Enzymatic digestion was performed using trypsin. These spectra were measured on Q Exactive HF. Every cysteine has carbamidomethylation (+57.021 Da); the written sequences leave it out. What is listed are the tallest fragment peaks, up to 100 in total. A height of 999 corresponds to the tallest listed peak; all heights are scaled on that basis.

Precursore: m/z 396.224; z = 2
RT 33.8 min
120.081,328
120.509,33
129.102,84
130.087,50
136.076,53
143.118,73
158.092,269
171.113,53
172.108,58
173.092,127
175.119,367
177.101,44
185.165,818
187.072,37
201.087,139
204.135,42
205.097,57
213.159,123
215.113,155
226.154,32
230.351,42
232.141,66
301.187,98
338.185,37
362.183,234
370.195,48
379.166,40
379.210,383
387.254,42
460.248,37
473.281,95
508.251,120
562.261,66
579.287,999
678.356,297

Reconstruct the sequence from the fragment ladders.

Charge 2+ and m/z 396.224 put the neutral mass of the precursor at 790.433 Da.

The y ladder begins at 19.018 (water plus a proton) and is read from the C-terminus:
y1 175.119: +156.101 = R
y2 232.141: +57.022 = G
y3 379.210: +147.069 = F
y4 508.251: +129.041 = E
y5 579.287: +71.036 = A
y6 678.356: +99.069 = V
Mass difference, last y ion to MH+: 113.08 = L/I

The matching sequence is IVAEFGR, which has a calculated mass of 790.434 Da. The steps do not tell L from I, so the letters chosen there are not shown by the ladders.

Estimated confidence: secure, 99%
Annotated peaks: imm F (120.081), internal-VA-CO (143.118), y1-NH3 (158.092), internal-VA (171.113), internal-AE-CO (173.092), y1 (175.119), internal-FG-CO (177.101), a2 (185.165), internal-AE (201.087), internal-FG (205.097), b2 (213.159), y2-NH3 (215.113), y2 (232.141), y3-NH3 (362.183), y3 (379.210), y4 (508.251), y5-NH3 (562.261), y5 (579.287), y6 (678.356)